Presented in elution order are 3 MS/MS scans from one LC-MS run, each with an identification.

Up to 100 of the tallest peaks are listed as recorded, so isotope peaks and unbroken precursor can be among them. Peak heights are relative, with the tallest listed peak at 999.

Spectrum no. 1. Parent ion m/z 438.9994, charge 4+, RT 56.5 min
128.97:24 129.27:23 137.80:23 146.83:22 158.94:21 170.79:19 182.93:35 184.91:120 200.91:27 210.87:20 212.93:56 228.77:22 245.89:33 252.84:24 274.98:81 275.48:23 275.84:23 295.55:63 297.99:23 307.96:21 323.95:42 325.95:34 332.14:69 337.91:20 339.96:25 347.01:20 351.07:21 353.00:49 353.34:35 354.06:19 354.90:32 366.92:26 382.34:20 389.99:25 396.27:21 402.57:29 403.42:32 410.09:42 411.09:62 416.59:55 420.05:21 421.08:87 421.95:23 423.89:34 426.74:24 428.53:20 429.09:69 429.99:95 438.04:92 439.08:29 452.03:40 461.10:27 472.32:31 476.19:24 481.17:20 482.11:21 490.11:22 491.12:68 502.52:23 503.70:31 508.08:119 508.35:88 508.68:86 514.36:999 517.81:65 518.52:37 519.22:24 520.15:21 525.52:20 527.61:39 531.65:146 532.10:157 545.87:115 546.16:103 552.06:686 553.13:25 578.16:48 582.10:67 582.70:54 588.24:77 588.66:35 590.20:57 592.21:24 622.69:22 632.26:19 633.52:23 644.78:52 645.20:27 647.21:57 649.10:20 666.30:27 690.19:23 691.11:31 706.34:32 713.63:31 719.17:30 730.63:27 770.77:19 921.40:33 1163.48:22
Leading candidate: VIDHLLTEIEVTDKK
Est. probability: 0.99
Mods: none
Bonds covered: 10 of 14
Neutral mass: 1751.968 Da
Order not shown by the fragments: D3-L5, T7-E8
Peak annotations:
* 274.98 = y2+ +KK
* 389.99 = y3+ +D
* 491.12 = y4+ +T
* 590.20 = y5+ +V
* 719.17 = y6+ +E
* 532.10 = y9++ +TEI
* 514.36 = y13+++
* 552.06 = y14+++ +I
* 212.93 = b2+ +VI
* 578.16 = b5+ +DHL
* 921.40 = b8+ +LTE
* 1163.48 = b10+ +IE
* 545.87 = y14-H2O+++
* 184.91 = a2+
* 508.35 = y13-H2O+++ or b9-H2O++

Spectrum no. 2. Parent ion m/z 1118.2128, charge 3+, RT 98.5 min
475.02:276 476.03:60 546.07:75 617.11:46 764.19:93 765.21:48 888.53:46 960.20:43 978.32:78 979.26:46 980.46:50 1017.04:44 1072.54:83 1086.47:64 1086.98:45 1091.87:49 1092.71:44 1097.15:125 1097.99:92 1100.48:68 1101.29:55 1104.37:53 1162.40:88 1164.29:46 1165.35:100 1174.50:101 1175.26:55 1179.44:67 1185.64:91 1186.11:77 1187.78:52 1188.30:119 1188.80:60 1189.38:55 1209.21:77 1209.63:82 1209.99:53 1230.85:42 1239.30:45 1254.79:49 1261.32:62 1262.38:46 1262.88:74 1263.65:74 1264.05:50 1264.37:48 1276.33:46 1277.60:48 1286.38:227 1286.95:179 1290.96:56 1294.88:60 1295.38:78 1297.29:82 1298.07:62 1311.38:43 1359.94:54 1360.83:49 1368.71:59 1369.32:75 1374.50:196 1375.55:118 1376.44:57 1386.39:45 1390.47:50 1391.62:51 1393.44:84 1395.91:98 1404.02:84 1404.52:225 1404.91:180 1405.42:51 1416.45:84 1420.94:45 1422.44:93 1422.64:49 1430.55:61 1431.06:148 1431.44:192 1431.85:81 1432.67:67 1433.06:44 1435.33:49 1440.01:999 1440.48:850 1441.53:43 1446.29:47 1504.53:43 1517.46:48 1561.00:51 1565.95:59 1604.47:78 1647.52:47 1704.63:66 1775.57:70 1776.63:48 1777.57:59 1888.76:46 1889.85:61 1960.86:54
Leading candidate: VPSAVDNVGTYASLSGQELATQWTIM(+15.99)AAPGSSK
Est. probability: 0.90
Mods: oxidation on M26
Bonds covered: 12 of 32
Neutral mass: 3351.617 Da
Order not shown by the fragments: V1-A12, S15-E18, T21-Q22, T24-I25, P29-K33
Peak annotations:
* 475.02 = y5+
* 546.07 = y6+ +A
* 617.11 = y7+ +A
* 764.19 = y8+ +M(+15.99)
* 978.32 = y10+ +TI
* 1164.29 = y11+ +W
* 1393.44 = y13+ +TQ
* 1174.50 = b12+
* 1261.32 = b13+ +S
* 1374.50 = b14+ +L
* 1775.57 = b18+
* 1888.76 = b19+ +L
* 980.46 = b20++ +A
* 1188.30 = b23++ +TQW
* 1404.52 = b27++
* 1440.01 = b28++ +A
* 1286.38 = y25++ or b25-H2O++
* 1431.06 = b28-H2O++ or b28-NH3++
* 476.03 = y5+ isotope
* 979.26 = y10+ isotope
* 1262.38 = b13+ isotope
* 1375.55 = b14+ isotope
* 1776.63 = b18+ isotope
* 1889.85 = b19+ isotope

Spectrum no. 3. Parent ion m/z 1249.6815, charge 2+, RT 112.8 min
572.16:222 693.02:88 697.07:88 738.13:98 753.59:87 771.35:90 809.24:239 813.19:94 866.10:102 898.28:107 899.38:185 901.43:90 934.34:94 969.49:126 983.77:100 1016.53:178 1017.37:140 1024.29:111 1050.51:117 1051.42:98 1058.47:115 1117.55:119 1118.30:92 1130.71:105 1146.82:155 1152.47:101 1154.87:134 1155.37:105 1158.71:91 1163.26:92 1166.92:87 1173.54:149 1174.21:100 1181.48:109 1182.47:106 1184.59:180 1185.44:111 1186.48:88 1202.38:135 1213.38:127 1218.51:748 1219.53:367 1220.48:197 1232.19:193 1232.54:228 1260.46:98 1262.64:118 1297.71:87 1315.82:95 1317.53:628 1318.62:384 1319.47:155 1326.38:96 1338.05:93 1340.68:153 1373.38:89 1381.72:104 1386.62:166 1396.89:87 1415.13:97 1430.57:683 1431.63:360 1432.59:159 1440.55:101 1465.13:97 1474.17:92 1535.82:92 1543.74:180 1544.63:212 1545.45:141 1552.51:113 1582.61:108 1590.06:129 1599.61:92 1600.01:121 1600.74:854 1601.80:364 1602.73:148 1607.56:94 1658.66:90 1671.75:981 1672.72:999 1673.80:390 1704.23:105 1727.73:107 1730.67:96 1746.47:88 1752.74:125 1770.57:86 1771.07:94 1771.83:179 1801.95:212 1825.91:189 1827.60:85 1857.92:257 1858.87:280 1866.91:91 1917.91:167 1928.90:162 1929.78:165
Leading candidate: AALQDAASVAGLLVTTEAMIAEKPK
Est. probability: 0.99
Mods: none
Bonds covered: 11 of 24
Neutral mass: 2497.348 Da
Order not shown by the fragments: A1-A6, S8-V9, E17-I20, A21-K25
Peak annotations:
* 572.16 = y5+
* 1016.53 = y9+
* 1117.55 = y10+ +T
* 1218.51 = y11+ +T
* 1317.53 = y12+ +V
* 1430.57 = y13+ +L
* 1543.74 = y14+ +L
* 1600.74 = y15+ +G
* 1671.75 = y16+ +A
* 1857.92 = y18+ +SV
* 1928.90 = y19+ +A
* 898.28 = b10+
* 1181.48 = b13+ +GLL
* 1381.72 = b15+ +VT
* 809.24 = b9-H2O+
* 1262.64 = b14-H2O+
* 1017.37 = y9+ isotope
* 1219.53 = y11+ isotope
* 1318.62 = y12+ isotope
* 1431.63 = y13+ isotope
* 1544.63 = y14+ isotope
* 1601.80 = y15+ isotope
* 1672.72 = y16+ isotope
* 1858.87 = y18+ isotope
* 1929.78 = y19+ isotope

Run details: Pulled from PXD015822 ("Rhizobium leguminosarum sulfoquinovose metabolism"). The sample comes from Rhizobium cf. leguminosarum. The sample: material: whole cell lysate; treatment: sulfoquinovose. Protein cleavage by trypsin. Instrument used: LTQ Orbitrap Elite. Fragmentation used: CID. Fragment m/z values are accurate only to about 0.5.